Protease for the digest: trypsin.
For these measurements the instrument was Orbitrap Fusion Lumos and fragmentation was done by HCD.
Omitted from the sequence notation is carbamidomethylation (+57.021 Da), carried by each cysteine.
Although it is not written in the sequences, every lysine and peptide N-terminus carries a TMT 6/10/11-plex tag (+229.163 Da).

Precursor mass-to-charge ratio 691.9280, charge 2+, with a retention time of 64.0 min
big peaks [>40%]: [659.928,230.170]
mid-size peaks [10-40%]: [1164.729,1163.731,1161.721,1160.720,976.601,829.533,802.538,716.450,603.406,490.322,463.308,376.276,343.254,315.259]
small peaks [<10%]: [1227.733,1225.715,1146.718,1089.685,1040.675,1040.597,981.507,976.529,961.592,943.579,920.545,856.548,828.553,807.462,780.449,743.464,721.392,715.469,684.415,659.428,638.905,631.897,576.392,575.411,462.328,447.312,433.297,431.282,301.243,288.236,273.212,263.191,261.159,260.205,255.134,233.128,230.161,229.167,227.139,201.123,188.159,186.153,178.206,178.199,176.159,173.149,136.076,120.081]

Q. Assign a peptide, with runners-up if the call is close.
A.
#1 LFIGM[Oxidation]ISK (confident)

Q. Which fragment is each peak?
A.
376.276  y1
463.308  y2
576.392  y3
780.449  y5
1040.597  y7
343.254  b1
490.322  b2
603.406  b3
807.462  b5
920.545  b6
659.428  y4-CH4SO
716.450  y5-CH4SO
829.533  y6-CH4SO
976.601  y7-CH4SO
743.464  b5-CH4SO
856.548  b6-CH4SO
943.579  b7-CH4SO
315.259  a1
462.328  a2
575.411  a3
659.928  prec-CH4SO 2+
120.081  imm(F)
230.170  tag ion

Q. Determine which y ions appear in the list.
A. y1, y2, y3, y5 and y7.